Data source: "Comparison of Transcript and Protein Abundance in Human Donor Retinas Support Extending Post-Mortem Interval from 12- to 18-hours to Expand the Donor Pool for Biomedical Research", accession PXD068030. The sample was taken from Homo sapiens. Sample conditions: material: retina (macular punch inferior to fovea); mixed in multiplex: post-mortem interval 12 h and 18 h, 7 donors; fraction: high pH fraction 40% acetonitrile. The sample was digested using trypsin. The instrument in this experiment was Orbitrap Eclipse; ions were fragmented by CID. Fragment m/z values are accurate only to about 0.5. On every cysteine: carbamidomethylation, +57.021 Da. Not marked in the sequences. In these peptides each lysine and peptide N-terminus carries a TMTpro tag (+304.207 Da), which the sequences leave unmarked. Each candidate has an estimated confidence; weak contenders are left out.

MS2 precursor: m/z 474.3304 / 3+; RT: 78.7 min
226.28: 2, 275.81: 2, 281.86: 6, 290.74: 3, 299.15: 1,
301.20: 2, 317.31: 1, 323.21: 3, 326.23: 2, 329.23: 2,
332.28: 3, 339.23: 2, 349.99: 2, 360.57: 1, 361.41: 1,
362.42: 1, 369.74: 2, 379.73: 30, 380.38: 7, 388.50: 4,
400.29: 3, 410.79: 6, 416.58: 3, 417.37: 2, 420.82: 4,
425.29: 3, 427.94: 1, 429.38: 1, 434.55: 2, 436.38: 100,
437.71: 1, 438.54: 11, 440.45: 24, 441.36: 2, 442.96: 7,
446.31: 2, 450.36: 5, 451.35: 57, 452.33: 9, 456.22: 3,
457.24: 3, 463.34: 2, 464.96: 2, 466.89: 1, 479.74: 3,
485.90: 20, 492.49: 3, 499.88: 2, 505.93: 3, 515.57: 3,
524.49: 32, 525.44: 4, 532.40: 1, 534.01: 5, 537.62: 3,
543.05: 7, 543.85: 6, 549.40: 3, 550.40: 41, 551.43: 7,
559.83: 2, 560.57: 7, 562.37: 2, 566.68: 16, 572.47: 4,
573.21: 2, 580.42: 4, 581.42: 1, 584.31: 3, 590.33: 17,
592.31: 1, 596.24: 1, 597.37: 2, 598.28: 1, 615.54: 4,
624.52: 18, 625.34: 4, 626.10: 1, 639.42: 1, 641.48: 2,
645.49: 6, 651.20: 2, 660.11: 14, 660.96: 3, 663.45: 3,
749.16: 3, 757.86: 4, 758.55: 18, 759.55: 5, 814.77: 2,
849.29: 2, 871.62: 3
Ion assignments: y1 +K at 451.35; y2 +V at 550.40; y3 +L at 663.45; b4 at 758.55; b4^2 at 379.73; b5 +L at 871.62; b5^2 at 436.38; b6^2 +V at 485.90; y1 M+1 at 452.33; y2 M+1 at 551.43; b4 M+1 at 759.55
Sequences that fit:
1. LVQLLVK (80%)
2. NLILLVK (10%)
Another sequence also explains some of the peaks.
Observed mass: 1419.969 Da